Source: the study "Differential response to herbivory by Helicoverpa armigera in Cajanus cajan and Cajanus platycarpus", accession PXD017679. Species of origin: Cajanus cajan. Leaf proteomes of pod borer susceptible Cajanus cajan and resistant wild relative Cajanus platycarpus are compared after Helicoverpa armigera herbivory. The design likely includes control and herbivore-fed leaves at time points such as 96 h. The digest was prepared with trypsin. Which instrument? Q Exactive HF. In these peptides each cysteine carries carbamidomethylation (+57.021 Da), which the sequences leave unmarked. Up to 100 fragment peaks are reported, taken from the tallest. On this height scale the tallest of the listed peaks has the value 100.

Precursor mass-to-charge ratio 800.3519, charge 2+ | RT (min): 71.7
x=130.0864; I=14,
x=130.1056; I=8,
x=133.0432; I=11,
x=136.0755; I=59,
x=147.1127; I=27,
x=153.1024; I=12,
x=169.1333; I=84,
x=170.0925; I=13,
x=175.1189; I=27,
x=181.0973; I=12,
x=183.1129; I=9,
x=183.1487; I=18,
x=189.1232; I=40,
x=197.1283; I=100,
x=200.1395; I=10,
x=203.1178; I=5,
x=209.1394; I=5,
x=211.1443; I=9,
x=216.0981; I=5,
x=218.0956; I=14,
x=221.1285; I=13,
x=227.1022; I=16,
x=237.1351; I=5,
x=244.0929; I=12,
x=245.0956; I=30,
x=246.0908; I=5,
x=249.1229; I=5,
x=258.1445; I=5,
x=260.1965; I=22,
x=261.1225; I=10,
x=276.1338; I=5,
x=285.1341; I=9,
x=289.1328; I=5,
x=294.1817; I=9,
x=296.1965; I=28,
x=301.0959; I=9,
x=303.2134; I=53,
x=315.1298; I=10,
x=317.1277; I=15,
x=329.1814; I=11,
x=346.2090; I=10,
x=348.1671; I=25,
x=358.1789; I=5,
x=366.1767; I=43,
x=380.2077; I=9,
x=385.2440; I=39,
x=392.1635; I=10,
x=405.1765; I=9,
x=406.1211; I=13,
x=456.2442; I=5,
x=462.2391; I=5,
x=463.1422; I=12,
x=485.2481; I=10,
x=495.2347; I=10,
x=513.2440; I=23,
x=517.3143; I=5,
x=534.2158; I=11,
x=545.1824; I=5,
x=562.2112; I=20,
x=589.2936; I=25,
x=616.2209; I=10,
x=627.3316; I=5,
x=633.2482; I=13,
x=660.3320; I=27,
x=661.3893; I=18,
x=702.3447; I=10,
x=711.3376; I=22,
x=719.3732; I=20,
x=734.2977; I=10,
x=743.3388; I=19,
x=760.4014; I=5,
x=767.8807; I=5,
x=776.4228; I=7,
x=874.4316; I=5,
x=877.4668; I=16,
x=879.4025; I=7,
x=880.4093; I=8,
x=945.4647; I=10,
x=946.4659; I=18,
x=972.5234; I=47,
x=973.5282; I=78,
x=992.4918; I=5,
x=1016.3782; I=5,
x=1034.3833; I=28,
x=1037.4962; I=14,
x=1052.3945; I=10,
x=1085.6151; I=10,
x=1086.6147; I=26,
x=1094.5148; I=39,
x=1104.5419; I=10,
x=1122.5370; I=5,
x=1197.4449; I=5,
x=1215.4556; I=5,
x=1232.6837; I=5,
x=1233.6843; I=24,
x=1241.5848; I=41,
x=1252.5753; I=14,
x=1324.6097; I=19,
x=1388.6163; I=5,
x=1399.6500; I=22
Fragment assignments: immonium C(cam) at 133.04; immonium Y at 136.08; y2 at 189.12; a2 at 218.10; b2 at 246.09; y4 at 385.24; b3 at 406.12; b4 at 463.14; a5 at 534.22; b5-17 at 545.18; b5 at 562.21; b6-17 at 616.22; b6 at 633.25; b7 at 734.30; b10-18 at 1034.38; b10 at 1052.39; b11-18 at 1197.44; b11 at 1215.46
Candidate peptides:
  NMCGVATCASYPVVA (confidence 99%)
Modifications: only the fixed ones
Explained intensity: 18%
Order not fixed by the main ion series: N1-M2, C8-S10, P12-V13, V14-A15
Likely also present: LPM(+15.99)FGCTDSSQVLK, 2+, precursor 799.88. Ions: y1 at 147.11; b2 at 211.14; y2 at 260.20; b3 at 358.18; y6 at 661.39; y8 at 877.47; y9 at 1037.50; y10 at 1094.51; y11 at 1241.58; y12 at 1388.62